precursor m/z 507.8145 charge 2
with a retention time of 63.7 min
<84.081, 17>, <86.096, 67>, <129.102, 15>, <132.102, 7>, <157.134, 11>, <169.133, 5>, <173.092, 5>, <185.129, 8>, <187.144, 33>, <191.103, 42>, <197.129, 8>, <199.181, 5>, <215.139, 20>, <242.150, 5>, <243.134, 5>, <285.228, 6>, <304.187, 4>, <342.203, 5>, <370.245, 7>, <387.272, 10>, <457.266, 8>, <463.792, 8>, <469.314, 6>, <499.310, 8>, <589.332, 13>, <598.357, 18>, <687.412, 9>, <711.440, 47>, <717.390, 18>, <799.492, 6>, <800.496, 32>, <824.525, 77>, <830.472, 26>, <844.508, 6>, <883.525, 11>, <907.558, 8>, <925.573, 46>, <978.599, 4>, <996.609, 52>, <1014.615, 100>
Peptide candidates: {"KQIVEILTA": "almost certain, 99%"}
PTMs: none | Theoretical neutral mass: 1013.6121 Da | Precursor error: +2.3 ppm | Intensity explained: 67% | Cleavages seen: 6 of 8 | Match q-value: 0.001 | Protein match: MICOS complex subunit MIC60 (IMMT, Q16891) | Residues: 735-743 | Order not shown by the fragments: K1-I3
Labelled peaks:
<84.081, 17> = Imm-K-NH3, <86.096, 67> = Imm-L/I, <129.102, 15> = unassigned, <132.102, 7> = unassigned, <157.134, 11> = unassigned, <169.133, 5> = unassigned, <173.092, 5> = y2-H2O, <185.129, 8> = unassigned, <187.144, 33> = internal LT-CO, <191.103, 42> = y2, <197.129, 8> = internal LT-H2O, <199.181, 5> = unassigned, <215.139, 20> = internal LT, <242.150, 5> = internal QI, <243.134, 5> = internal EI, <285.228, 6> = unassigned, <304.187, 4> = y3, <342.203, 5> = internal IVE, <370.245, 7> = b3, <387.272, 10> = unassigned, <457.266, 8> = internal EILT, <463.792, 8> = unassigned, <469.314, 6> = b4, <499.310, 8> = unassigned, <589.332, 13> = unassigned, <598.357, 18> = b5, <687.412, 9> = unassigned, <711.440, 47> = b6, <717.390, 18> = unassigned, <799.492, 6> = unassigned, <800.496, 32> = unassigned, <824.525, 77> = b7, <830.472, 26> = unassigned, <844.508, 6> = unassigned, <883.525, 11> = unassigned, <907.558, 8> = b8-H2O, <925.573, 46> = b8, <978.599, 4> = unassigned, <996.609, 52> = unassigned, <1014.615, 100> = prec
Likely co-fragmented peptide: ALLQSDVRL (2+), giving y1 132.102, b2 185.129, y3 387.272, y5 589.332, y6 717.390, y7 830.472

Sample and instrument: Sampled organism(s): Homo sapiens. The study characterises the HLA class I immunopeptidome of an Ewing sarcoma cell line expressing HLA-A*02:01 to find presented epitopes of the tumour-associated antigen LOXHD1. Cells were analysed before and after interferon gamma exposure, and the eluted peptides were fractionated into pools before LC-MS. Sample conditions: run type: fraction series; strain: SK-N-MC expressing HLA-A*02:01; material: cells; health: Ewing sarcoma; treatment: untreated; extract: HLA class I peptides (bb7.2 immunoprecipitation); fraction: 2. These peptides were analyzed without prior protease digestion. Analysis was carried out on Orbitrap Fusion.